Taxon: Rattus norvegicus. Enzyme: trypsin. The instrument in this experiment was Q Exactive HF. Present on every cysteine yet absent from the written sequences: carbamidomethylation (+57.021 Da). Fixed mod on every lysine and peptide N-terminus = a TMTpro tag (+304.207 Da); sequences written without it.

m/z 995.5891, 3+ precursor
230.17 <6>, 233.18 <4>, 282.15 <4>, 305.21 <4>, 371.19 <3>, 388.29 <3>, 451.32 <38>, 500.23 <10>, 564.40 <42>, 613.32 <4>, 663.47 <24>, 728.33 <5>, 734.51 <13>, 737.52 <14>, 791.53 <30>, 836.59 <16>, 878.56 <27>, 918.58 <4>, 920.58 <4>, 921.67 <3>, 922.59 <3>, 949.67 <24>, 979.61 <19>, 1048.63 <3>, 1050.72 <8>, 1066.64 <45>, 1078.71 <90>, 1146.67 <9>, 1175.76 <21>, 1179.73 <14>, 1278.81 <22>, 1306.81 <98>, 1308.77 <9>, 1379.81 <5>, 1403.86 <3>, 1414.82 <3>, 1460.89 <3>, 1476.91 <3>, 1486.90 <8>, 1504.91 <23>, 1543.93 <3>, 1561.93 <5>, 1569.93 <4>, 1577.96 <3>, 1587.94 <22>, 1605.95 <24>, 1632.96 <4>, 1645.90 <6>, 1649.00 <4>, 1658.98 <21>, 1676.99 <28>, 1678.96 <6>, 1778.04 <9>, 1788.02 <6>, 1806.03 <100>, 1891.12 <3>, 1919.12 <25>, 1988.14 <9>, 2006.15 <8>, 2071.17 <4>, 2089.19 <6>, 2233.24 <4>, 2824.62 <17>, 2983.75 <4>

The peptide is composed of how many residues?
Length: 20 residues.

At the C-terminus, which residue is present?
Residue: lysine (K).

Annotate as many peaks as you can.
451.32 = y1 +K; 564.40 = y2 +L; 663.47 = y3 +V; 734.51 = y4 +A; 791.53 = y5 +G; 878.56 = y6 +S; 979.61 = y7 +T; 1066.64 = y8 +S; 1179.73 = y9 +I; 1308.77 = y10 +E; 1379.81 = y11 +A; 1678.96 = y14 +PTT; 737.52 = b1 +K; 836.59 = b2 +V; 949.67 = b3 +L; 1078.71 = b4 +E; 1175.76 = b5 +P; 1306.81 = b6 +M; 1403.86 = b7 +P; 1504.91 = b8 +T; 1605.95 = b9 +T; 1676.99 = b10 +A; 1806.03 = b11 +E; 1919.12 = b12 +I; 2006.15 = b13 +S; 1048.63 = y8-18; 1486.90 = b8-18; 1587.94 = b9-18; 1658.98 = b10-18; 1788.02 = b11-18; 1988.14 = b13-18; 2089.19 = b14-18; 2233.24 = b16-18; 921.67 = a3; 1050.72 = a4; 1278.81 = a6; 1476.91 = a8; 1577.96 = a9; 1649.00 = a10; 1778.04 = a11; 1891.12 = a12; 371.19 = internal PTTA; 500.23 = internal PTTAE; 613.32 = internal PTTAEI; 305.21 = tag ion

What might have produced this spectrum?
  KVLEPMPTTAEISTSGAVLK (99%)

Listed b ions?
b1, b2, b3, b4, b5, b6, b7, b8, b9, b10, b11, b12 and b13.